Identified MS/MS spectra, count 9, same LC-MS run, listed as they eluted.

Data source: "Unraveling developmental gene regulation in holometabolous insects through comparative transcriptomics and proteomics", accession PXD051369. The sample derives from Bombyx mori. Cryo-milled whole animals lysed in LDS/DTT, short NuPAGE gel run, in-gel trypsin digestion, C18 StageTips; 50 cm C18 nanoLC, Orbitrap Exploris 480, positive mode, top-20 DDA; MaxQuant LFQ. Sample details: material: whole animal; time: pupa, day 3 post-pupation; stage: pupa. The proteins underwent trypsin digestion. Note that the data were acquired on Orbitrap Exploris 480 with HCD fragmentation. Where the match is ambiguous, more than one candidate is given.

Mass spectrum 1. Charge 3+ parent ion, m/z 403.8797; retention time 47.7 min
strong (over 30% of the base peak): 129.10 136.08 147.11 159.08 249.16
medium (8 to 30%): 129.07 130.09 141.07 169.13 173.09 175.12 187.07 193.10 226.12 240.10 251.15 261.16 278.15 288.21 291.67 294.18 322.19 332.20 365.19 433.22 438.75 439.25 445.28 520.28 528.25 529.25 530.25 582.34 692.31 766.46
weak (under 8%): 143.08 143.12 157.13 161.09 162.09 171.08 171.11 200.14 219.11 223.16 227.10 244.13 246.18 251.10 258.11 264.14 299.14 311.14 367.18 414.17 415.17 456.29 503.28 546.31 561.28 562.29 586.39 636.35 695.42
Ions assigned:
ion	m/z
y1 +K	147.11
y2 +N	261.16
y3 +A	332.20
y4 +L	445.28
y5 +H	582.34
y5++	291.67
y6 +L	695.42
y7 +A	766.46
b2 +DA	187.07
y1-H2O	129.10
y1-NH3	130.09
y2-NH3	244.13
y8-NH3++	439.25
y9-H2O++	503.28
a2	159.08
internal ALH	322.19
Potential peptides:
* DAEQALHLANK | 99%
Molecular formula: C51H84N16O18
Calculated monoisotopic mass: 1208.6149 Da
Error: +1.9 ppm
Matched intensity: 38%
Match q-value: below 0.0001
Order not fixed by the main ion series: D1-A2, E3-Q4

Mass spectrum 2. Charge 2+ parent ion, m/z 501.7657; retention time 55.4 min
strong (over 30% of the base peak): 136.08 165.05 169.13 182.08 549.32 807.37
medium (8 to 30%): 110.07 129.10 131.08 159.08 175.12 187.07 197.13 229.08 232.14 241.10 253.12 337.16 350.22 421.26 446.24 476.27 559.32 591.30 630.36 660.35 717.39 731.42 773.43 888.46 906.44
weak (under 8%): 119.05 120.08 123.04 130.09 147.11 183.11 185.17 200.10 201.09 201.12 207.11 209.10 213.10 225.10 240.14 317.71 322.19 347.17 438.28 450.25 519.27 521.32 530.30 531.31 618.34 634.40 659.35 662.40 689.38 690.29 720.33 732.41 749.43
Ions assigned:
ion	m/z
y1 +R	175.12
y2 +G	232.14
y3 +D	347.17
y4 +V	446.24
y5 +L	559.32
y6 +A	630.36
y7 +S	717.39
b2 +EG	187.07
a2	159.08
Potential peptides:
* EGVSALVDGR | 90%
Molecular formula: C41H71N13O16
Calculated monoisotopic mass: 1001.5142 Da
Error: +2.7 ppm
Matched intensity: 13%
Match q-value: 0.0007
Source protein: Fatty acid synthase (O01678)
Order not fixed by the main ion series: E1-G2

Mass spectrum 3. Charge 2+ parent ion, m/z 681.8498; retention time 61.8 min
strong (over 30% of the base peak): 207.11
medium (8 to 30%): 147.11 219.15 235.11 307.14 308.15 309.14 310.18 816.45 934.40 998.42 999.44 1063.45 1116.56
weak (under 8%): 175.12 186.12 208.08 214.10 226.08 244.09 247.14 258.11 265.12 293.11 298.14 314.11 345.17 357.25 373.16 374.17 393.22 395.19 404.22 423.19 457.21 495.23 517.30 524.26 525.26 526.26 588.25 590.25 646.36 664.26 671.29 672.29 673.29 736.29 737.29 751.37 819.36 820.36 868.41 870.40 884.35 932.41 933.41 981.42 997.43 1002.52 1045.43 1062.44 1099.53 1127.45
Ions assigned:
ion	m/z
y1 +K	147.11
y3 +QE	404.22
y4 +I	517.30
y7 +GLE	816.45
y9 +GE	1002.52
y10 +N	1116.56
b2 +FV	247.14
y10-NH3	1099.53
a2	219.15
Potential peptides:
* FVNGEGLEIQEK | 99%
Molecular formula: C60H95N15O21
Calculated monoisotopic mass: 1361.6827 Da
Error: +1.7 ppm
Matched intensity: 17%
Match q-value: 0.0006
Source protein: Choline/carnitine acyltransferase domain-containing protein (A0A8R2C7Q4)
Order not fixed by the main ion series: F1-V2, G4-E5, G6-E8, Q10-E11

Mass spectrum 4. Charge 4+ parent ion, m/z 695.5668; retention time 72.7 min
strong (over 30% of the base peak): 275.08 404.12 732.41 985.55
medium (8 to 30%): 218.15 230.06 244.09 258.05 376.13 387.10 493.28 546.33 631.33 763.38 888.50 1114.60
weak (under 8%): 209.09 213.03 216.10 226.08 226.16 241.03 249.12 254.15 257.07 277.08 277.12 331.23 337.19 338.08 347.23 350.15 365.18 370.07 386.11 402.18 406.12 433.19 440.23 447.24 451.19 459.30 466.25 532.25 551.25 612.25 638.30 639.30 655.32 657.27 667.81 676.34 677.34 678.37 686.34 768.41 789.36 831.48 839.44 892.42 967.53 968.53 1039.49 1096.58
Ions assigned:
ion	m/z
y3 +NWK	447.24
y5 +TQ	676.34
y6 +S	763.38
y7 +E	892.42
y8 +F	1039.49
b11++	639.30
b12++ +G	667.81
b15++ +EGG	789.36
Potential peptides:
* KNNHYAVSSFEGEGGYFESTQNWK | 90%
Molecular formula: C124H171N33O41
Calculated monoisotopic mass: 2778.2310 Da
Error: +2.5 ppm
Matched intensity: 6%
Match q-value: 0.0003
Order not fixed by the main ion series: K1-E11, E13-G15, T20-Q21, N22-K24
Probably co-isolated: C[+57.0215]NEPGVWSQLAK [z=2] - y2 218.15, b2 275.08, y3 331.23, b3 404.12, y4 459.30, y5 546.33, b6 657.27, y6 732.41, y8 888.50, y9 985.55, y10 1114.60

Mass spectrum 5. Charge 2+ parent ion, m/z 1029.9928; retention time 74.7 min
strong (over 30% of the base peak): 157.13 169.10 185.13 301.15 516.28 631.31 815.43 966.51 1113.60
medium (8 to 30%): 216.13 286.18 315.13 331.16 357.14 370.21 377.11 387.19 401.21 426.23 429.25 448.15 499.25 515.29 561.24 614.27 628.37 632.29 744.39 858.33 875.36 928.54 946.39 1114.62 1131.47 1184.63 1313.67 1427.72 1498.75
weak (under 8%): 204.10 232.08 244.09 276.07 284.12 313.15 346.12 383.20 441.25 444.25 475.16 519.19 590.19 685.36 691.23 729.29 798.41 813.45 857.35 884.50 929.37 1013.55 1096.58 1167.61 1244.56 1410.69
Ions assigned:
ion	m/z
y2 +AN	204.10
y3 +P	301.15
y4 +K	429.25
y5 +S	516.28
y6 +D	631.31
y7 +L	744.39
y8 +A	815.43
y11 +GQL	1113.60
y12 +A	1184.63
y13 +E	1313.67
y14 +N	1427.72
y15 +A	1498.75
b2 +AL	185.13
b3 +T	286.18
b4 +D	401.21
b5 +C[+57.0215]	561.24
b8 +ANE	875.36
b9 +A	946.39
b11 +GQ	1131.47
b12 +L	1244.56
y3-NH3	284.12
y5-NH3	499.25
y8-NH3	798.41
y11-NH3	1096.58
y12-NH3	1167.61
b4-H2O	383.20
b6-H2O	614.27
b7-NH3	729.29
b8-H2O	857.35
b8-NH3	858.33
b9-NH3	929.37
b14-H2O	1410.69
a2	157.13
internal PA	169.10
internal SK	216.13
internal C[+57.0215]A	232.08
internal NE	244.09
internal DC[+57.0215]	276.07
internal DSK-H2O	313.15
internal ANE	315.13
internal DSK	331.16
internal C[+57.0215]AN	346.12
internal AGQL	370.21
internal TDC[+57.0215]	377.11
internal ALDS	387.19
internal LDSK	444.25
internal TDC[+57.0215]A	448.15
internal C[+57.0215]ANE	475.16
Potential peptides:
* ALTDC[+57.0215]ANEAGQLALDSKPAN | 99%
Molecular formula: C84H139N25O33S
Calculated monoisotopic mass: 2057.9688 Da
Error: +1.1 ppm
Matched intensity: 81%
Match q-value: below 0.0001
Source protein: Uncharacterized protein (A0A8R2R4S7)
Order not fixed by the main ion series: A1-L2, G10-Q11, A19-N20

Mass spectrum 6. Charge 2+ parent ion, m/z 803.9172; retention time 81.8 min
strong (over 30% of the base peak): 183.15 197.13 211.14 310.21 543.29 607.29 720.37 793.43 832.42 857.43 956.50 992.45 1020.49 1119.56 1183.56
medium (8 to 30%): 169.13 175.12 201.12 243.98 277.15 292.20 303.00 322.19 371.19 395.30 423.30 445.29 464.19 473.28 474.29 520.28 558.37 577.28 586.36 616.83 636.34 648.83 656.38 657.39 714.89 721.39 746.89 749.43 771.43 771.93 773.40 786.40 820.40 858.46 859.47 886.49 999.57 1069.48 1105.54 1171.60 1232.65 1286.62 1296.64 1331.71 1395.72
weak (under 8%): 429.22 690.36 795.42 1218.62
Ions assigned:
ion	m/z
y4	520.28
y7 +PNT	832.42
y8 +C[+57.0215]	992.45
y9 +I	1105.54
y10 +L	1218.62
b2 +LS	201.12
y2-NH3	277.15
b4-H2O	371.19
Potential peptides:
* LSSTLIC[+57.0215]PNTPEFK | 90%
Molecular formula: C71H115N17O23S
Calculated monoisotopic mass: 1605.8072 Da
Error: +7.8 ppm
Matched intensity: 10%
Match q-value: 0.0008
Source protein: guanylate cyclase (A0A8R2LZX6)
Order not fixed by the main ion series: L1-S2, S3-T4, P8-T10, P11-K14
Probably co-isolated: LPVLYYHIPSM[+15.9949]TR [z=2] - y1 175.12, b2 211.14, b3 310.21, b4 423.30, b5 586.36, y5 607.29, y6 720.37, b6 749.43, y7 857.43, b7 886.49, b8 999.57, y8 1020.49, y9 1183.56, y10 1296.64, y11 1395.72

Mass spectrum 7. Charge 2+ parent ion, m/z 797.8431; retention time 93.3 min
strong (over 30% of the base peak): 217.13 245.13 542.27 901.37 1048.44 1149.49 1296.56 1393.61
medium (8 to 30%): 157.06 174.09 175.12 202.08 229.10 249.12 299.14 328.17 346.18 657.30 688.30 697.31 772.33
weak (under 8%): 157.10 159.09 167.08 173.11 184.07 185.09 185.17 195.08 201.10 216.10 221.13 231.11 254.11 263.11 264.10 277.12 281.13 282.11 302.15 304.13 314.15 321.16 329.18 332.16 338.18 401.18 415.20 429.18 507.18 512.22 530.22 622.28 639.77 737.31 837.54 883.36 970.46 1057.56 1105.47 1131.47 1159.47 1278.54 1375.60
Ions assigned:
ion	m/z
y1 +R	175.12
y2 +Y	338.18
y4 +GF	542.27
y5 +D	657.30
y6 +D	772.33
y7 +E	901.37
y8 +F	1048.44
y9 +T	1149.49
y10 +F	1296.56
y11 +P	1393.61
y11++	697.31
b2 +NS	202.08
b3 +P	299.14
y2-NH3	321.16
y7-H2O	883.36
y9-H2O	1131.47
y10-H2O	1278.54
y10-H2O++	639.77
y11-H2O	1375.60
y11-H2O++	688.30
b2-H2O	184.07
b3-H2O	281.13
b3-NH3	282.11
b4-NH3	429.18
b5-NH3	530.22
a2	174.09
internal SP-CO	157.10
internal SP-H2O	167.08
internal SP	185.09
internal PF-CO	217.13
internal FT-CO	221.13
internal FT-H2O	231.11
internal PF	245.13
internal FT	249.12
internal FE	277.12
internal SPF-H2O	314.15
internal PFT-H2O	328.17
internal SPF	332.16
internal PFT	346.18
Potential peptides:
* NSPFTFEDDGFYR | 99%
Molecular formula: C73H95N17O24
Calculated monoisotopic mass: 1593.6736 Da
Error: -1.2 ppm
Matched intensity: 88%
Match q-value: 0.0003
Source protein: Cytochrome b5-related protein (101740224, A0A8R2AGF3)
Order not fixed by the main ion series: N1-S2, G10-F11

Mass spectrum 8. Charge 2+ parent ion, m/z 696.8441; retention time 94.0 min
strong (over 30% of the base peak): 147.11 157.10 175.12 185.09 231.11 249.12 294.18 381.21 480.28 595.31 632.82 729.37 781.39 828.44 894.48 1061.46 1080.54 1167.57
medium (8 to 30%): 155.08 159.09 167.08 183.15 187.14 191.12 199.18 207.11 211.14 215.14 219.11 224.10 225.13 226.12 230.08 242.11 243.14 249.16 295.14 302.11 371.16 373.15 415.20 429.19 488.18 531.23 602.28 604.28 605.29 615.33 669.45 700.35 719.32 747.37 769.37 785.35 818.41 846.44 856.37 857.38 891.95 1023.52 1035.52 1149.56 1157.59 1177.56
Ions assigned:
ion	m/z
y1 +K	147.11
y2 +F	294.18
y3 +S	381.21
y4 +V	480.28
y5 +D	595.31
y6 +W	781.39
y7 +L	894.48
y8 +E	1023.52
y9 +G	1080.54
y10 +S	1167.57
y11++ +P	632.82
b3 +AGP	226.12
y10-H2O	1149.56
b4-H2O	295.14
internal GP	155.08
internal PS-CO	157.10
internal PS-H2O	167.08
internal PS	185.09
internal EL-CO	215.14
internal GPS-H2O	224.10
internal EL-H2O	225.13
internal GPS	242.11
internal EL	243.14
internal WD	302.11
internal PSGE	371.16
internal LWD	415.20
immonium W	159.09
Potential peptides:
* AGPSGELWDVSFK | 99%
Molecular formula: C64H93N15O20
Calculated monoisotopic mass: 1391.6721 Da
Error: +1.1 ppm
Matched intensity: 60%
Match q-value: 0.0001
Order not fixed by the main ion series: A1-G2

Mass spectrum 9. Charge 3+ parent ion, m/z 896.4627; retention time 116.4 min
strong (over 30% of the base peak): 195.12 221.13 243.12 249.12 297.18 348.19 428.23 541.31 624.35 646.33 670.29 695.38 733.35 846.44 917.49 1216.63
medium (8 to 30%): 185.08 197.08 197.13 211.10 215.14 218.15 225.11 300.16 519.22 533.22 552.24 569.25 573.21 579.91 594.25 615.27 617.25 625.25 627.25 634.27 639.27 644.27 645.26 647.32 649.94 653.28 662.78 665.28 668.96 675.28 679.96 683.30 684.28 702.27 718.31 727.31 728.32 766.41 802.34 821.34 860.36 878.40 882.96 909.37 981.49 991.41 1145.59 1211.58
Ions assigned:
ion	m/z
y2 +AK	218.15
y6	646.33
y7 +S	733.35
y8 +L	846.44
y9 +A	917.49
y11 +DI	1145.59
y12 +A	1216.63
b2 +TF	249.12
b3 +V	348.19
b5 +YL	624.35
b6 +A	695.38
b7 +A	766.41
b12	1211.58
a2	221.13
internal IAD	300.16
Potential peptides:
* TFVYLAASASAEFIADIALSPMEAAK | 99%
Molecular formula: C123H191N27O38S
Calculated monoisotopic mass: 2686.3564 Da
Error: +3.7 ppm
Matched intensity: 34%
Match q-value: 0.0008
Source protein: Phosphate carrier protein, mitochondrial (733022, Q1HPL2)
Order not fixed by the main ion series: T1-F2, Y4-L5, S8-E12, F13-I14, D16-I17, P21-A24, A25-K26